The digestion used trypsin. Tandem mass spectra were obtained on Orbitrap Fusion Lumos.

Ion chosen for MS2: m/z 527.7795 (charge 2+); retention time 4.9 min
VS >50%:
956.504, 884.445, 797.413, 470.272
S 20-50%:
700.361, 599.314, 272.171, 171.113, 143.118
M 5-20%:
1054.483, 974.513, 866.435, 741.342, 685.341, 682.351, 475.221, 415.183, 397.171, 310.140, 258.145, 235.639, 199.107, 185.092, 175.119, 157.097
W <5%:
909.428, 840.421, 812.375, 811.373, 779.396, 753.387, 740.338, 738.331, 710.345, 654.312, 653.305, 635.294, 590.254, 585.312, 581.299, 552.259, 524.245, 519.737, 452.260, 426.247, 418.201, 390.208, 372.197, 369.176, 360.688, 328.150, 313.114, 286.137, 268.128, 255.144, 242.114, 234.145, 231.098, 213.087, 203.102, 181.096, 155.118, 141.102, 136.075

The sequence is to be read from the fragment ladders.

Precursor m/z 527.7795 at 2+ works out to 1053.544 Da neutral mass.

The y ions, taken from the C-terminus, build up from water plus a proton (19.018):
y1 175.119: +156.101 = R
y2 272.171: +97.052 = P
y4 470.272: +198.101 = a gap, perhaps P + T
y5 599.314: +129.042 = E
y6 700.361: +101.047 = T
y7 797.413: +97.052 = P
y8 884.445: +87.032 = S
Subtract the last y ion from the whole peptide (MH+): 170.11 = a gap, perhaps A + V, or G + L/I

The b series is read from the N-terminus and starts from a proton (1.007):
b2 171.113: +170.106 = a gap, perhaps A + V, or G + L/I
b3 258.145: +87.032 = S

What the steps support is <gap 170.106>SPTE<gap 198.101>PR; they leave the rest open.

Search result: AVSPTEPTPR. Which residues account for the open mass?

AV weighs 170.106, for the gap of 170.106.
PT weighs 198.100, for the gap of 198.101.
Whole peptide: calculated 1053.545 Da, measured 1053.544.

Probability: 99%
Peak labels:
- 143.118: a2
- 157.097: int SP-CO
- 171.113: b2
- 175.119: y1
- 181.096: int PT-H2O
- 185.092: int SP
- 199.107: int PT
- 203.102: int TE-CO
- 213.087: int TE-H2O
- 231.098: int TE
- 255.144: y2-NH3
- 258.145: b3
- 268.128: int SPT-H2O
- 272.171: y2
- 286.137: int SPT
- 310.140: int PTE-H2O
- 328.150: int PTE
- 390.208: y7-H2O++
- 415.183: int SPTE
- 452.260: y4-H2O
- 470.272: y4
- 581.299: y5-H2O
- 599.314: y5
- 700.361: y6
- 779.396: y7-H2O
- 797.413: y7
- 866.435: y8-H2O
- 884.445: y8